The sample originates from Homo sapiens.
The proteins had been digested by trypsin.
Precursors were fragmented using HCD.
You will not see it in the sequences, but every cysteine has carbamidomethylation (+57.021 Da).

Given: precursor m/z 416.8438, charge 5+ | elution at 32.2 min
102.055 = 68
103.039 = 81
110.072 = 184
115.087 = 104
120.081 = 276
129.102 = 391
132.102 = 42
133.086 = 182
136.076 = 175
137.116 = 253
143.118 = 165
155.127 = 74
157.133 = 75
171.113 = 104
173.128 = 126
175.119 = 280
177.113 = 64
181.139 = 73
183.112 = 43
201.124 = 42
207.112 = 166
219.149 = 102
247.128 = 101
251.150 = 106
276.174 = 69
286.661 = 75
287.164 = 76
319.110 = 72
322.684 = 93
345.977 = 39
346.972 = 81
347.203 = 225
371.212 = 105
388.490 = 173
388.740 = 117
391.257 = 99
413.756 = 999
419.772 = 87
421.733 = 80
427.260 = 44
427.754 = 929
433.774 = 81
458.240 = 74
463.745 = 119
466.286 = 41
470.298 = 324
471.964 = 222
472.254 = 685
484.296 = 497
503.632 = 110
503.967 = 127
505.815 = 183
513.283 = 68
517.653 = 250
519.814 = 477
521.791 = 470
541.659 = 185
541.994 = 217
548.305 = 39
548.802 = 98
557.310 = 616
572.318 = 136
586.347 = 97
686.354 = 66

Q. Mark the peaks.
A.
m/z 175.12: y1
m/z 347.20: y3
m/z 572.32: y5
m/z 286.66: y5++
m/z 686.35: y6
m/z 421.73: y7++
m/z 472.25: y8++
m/z 521.79: y9++
m/z 557.31: y10++
m/z 287.16: b4++
m/z 322.68: b5++
m/z 371.21: b6++
m/z 427.75: b7++
m/z 484.30: b8++
m/z 519.81: b9++
m/z 503.63: b13+++
m/z 458.24: y4-NH3
m/z 463.75: y8-NH3++
m/z 513.28: y9-NH3++
m/z 548.31: y10-H2O++
m/z 143.12: internal AV-CO
m/z 171.11: internal AV
m/z 173.13: internal VT-CO
m/z 183.11: internal VT-H2O
m/z 201.12: internal VT
m/z 136.08: imm(Y)
m/z 503.97: b13+++ M+1

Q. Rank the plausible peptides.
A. YRPRAPIIAVTRNPQTAR (secure, 99%)

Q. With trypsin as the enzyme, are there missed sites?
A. The peptide has 2, after R4 and R12.